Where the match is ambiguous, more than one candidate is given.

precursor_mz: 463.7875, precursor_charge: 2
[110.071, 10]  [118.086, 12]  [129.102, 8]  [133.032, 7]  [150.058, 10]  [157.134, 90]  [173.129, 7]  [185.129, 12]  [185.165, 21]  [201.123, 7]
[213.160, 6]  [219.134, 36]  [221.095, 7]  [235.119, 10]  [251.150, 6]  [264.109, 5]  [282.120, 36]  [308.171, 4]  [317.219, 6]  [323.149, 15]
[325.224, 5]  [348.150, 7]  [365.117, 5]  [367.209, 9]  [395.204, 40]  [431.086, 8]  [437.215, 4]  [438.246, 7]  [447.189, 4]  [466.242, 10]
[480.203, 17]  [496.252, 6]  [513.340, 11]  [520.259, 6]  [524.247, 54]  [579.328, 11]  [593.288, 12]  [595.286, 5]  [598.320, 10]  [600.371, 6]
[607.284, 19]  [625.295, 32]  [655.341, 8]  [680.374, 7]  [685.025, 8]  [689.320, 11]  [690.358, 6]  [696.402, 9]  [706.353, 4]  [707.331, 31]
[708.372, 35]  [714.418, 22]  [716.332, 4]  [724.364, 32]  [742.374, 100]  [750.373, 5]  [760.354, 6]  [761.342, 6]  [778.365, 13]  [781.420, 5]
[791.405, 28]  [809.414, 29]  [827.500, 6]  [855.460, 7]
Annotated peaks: y1 (118.086), y3 (317.219), y5 (513.340), y6 (600.371), y7 (714.418), y8 (827.500), b2 (213.160), y7-H2O (696.402), a2 (185.165)
Proposed peptide: VLNSPVKAV (prob. 0.90)
Modified residues: none
Precursor error: +0.8 ppm
Share of listed intensity explained: 10%
Backbone bonds with an ion: 6 of 8
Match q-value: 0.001
Protein's organism: Homo sapiens
Observed mass: 925.560 Da
Likely co-fragmented peptide: ALSGHLETV (2+, m/z 463.75): b2 (185.129), y2 (219.134), b5 (466.242), b6 (579.328), y5 (598.320), y6 (655.341), b7 (708.372), y7 (742.374), b8 (809.414), y8 (855.460)

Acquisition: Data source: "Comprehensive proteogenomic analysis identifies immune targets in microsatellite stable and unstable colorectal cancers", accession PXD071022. Sampled organism(s): Homo sapiens. The experiment did not involve protease digestion of the sample. The instrument in this experiment was Orbitrap Ascend.